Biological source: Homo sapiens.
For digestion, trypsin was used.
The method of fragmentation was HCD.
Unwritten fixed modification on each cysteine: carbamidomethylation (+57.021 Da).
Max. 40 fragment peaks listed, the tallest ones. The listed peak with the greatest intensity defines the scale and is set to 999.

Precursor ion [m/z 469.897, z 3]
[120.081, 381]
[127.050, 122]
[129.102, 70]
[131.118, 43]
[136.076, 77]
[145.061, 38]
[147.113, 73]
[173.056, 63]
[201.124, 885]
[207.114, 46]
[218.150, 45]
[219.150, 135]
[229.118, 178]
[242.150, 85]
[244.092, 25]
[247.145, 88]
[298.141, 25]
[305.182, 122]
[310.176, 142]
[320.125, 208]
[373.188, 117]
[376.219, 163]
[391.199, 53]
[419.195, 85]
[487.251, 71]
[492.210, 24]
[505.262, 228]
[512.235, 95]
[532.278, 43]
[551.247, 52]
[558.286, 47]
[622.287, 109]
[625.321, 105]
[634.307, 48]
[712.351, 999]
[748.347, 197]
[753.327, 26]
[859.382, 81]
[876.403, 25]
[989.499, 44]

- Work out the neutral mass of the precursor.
  Subtract 1.00728 from the m/z and multiply the result by 3: 1406.669 Da.

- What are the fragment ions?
  147.113 y1+ +K, 218.150 y2+ +A, 305.182 y3+ +S, 376.219 y4+ +A, 505.262 y5+ +E, 634.307 y6+ +E, 748.347 y7+ +N, 876.403 y8+ +Q, 989.499 y9+ +L, 173.056 b2+ +GD, 320.125 b3+ +F, 419.195 b4+ +V, 532.278 b5+ +L, 129.102 y1-H2O+, 201.124 y2-NH3+, 487.251 y5-H2O+, 859.382 y8-NH3+, 145.061 a2+, 391.199 a4+, 219.150 int(FV-CO), 242.150 int(LQ), 244.092 int(NE), 247.145 int(FV), 120.081 immonium F

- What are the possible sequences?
  GDFVLQNEEASAK
Confidence: 0.99
Further peaks fit a co-eluting peptide: SFQEYMAQM(ox)EK, 3+, precursor 469.87. Ions: 492.210 b4+, 551.247 y4+, 622.287 y5+, 753.327 y6+